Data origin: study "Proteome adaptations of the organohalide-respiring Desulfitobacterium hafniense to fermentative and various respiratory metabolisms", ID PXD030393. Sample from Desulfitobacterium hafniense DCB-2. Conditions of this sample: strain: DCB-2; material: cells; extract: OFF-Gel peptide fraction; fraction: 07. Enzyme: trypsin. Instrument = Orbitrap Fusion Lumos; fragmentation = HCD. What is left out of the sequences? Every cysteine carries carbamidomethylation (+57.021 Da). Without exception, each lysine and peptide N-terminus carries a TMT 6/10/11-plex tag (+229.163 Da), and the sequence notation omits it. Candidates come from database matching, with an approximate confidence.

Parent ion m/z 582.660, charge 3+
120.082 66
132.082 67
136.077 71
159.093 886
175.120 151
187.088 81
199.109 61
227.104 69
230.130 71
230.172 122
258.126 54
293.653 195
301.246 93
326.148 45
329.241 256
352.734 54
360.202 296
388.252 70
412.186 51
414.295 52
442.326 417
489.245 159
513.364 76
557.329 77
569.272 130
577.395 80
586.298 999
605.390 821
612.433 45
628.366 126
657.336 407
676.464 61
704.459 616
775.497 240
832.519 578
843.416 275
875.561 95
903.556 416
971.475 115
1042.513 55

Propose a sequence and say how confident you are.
{"VIYVAGAWAPEGQR": 0.99}

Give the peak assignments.
Imm-Y: 136.077
Imm-W: 159.093
y1: 175.120
internal PE-CO: 199.109
internal PE: 227.104
internal AW-CO: 230.130
intact tag: 230.172
internal AW: 258.126
y5^2: 293.653
a1: 301.246
b1: 329.241
y3: 360.202
internal PEGQ: 412.186
b2: 442.326
y4: 489.245
y5-NH3: 569.272
a3: 577.395
y5: 586.298
b3: 605.390
y6: 657.336
a4: 676.464
b4: 704.459
b5: 775.497
b6: 832.519
y7: 843.416
a7: 875.561
b7: 903.556
y9: 971.475
y10: 1042.513

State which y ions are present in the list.
y1, y3, y4, y5, y6, y7, y9 and y10.